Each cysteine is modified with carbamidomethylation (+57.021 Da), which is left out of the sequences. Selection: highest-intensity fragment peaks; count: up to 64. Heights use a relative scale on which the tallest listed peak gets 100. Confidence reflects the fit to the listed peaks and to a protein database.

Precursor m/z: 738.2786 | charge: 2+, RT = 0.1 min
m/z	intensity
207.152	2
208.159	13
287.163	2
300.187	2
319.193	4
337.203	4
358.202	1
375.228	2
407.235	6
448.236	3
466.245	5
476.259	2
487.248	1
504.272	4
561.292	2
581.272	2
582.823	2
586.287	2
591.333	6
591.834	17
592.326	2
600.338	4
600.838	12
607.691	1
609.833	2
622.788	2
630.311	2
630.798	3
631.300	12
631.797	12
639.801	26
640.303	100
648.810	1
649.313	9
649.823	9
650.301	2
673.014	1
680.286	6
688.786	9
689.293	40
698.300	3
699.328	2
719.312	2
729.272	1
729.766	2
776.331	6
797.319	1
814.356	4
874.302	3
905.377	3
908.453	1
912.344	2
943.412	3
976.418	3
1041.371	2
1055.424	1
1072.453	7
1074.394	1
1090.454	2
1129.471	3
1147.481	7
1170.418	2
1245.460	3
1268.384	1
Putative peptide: K(+4.03)GNAEGS(+79.97)S(+79.97)DEEGK(+4.03)
Estimated confidence: 99%
Modifications: a SILAC label on K1, phosphorylation on S7, phosphorylation on S8 and a SILAC label on K13
Calculated monoisotopic mass: 1474.5466 Da
Precursor error: -2.7 ppm
Residues the ladder does not order: K1-A4, G12-K13
Assigned peaks:
208.159: y2
287.163: b3-NH3
319.193: y3-H2O
337.203: y3
358.202: b4-NH3
375.228: b4
448.236: y4-H2O
466.245: y4
487.248: b5-NH3
504.272: b5
561.292: b6
581.272: y5
630.311: b7-H3PO4
689.293: precursor-H3PO4^2+
729.272: precursor-H2O^2+
729.766: precursor-NH3^2+
797.319: b8-H3PO4
912.344: b9-H3PO4
1074.394: y10-H3PO4
1170.418: b11-H3PO4
1245.460: y12-H3PO4

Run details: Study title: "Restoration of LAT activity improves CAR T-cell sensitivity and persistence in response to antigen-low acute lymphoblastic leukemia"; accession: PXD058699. organism=Homo sapiens. Sample details: strain: Jurkat (CD22BBz CAR clone) co-incubated with NALM6; material: cells; time: 15 min co-incubation; extract: phosphopeptides (TiO2 and Fe-NTA enrichment); fraction: high pH fraction 5. Proteins were cut into peptides with trypsin. For these measurements the instrument was Q Exactive HF-X and fragmentation was done by HCD.